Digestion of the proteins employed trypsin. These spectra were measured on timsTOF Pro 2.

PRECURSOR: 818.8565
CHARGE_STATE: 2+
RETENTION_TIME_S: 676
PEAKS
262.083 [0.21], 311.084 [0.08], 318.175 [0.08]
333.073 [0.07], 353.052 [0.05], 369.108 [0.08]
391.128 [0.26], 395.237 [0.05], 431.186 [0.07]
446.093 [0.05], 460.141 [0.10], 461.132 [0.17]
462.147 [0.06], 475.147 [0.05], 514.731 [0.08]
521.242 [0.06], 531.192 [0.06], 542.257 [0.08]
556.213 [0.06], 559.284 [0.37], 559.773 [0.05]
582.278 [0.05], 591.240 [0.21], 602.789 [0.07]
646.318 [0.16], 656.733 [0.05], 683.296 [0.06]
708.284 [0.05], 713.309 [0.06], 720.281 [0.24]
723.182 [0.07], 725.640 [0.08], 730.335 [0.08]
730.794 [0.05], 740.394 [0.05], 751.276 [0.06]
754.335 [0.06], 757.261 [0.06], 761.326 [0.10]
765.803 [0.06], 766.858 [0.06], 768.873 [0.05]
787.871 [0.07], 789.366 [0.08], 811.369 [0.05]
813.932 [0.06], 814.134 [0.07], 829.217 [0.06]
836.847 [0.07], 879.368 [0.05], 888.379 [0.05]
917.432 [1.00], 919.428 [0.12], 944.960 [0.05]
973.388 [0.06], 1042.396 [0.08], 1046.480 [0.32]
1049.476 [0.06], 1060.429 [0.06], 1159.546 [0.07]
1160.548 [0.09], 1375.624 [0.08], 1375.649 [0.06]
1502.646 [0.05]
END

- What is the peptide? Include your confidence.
  M[+15.9949]NESLEPSSSPGSNGK, confident

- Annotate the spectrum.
  y10 917.432; y6 559.284; y11 1046.480; b3 391.128; b6 720.281; b2 262.083; b5 591.240; b4-NH3 461.132; y7 646.318; b4-H2O 460.141; y12 13C 1160.548; y3 318.175; y6-NH3 542.257; y11-H2O 2+ 514.731; y14 1375.624; y12 1159.546; b10-H2O 1060.429; b9-H2O 973.388

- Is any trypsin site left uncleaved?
  Missed sites: 0.

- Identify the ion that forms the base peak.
  Peak m/z 917.432 -> y10: the last 10 residues (PSSSPGSNGK), charge 1+.

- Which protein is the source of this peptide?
  Ras-related protein Rab-3D (Rab3d, P35276), residues 187 to 202.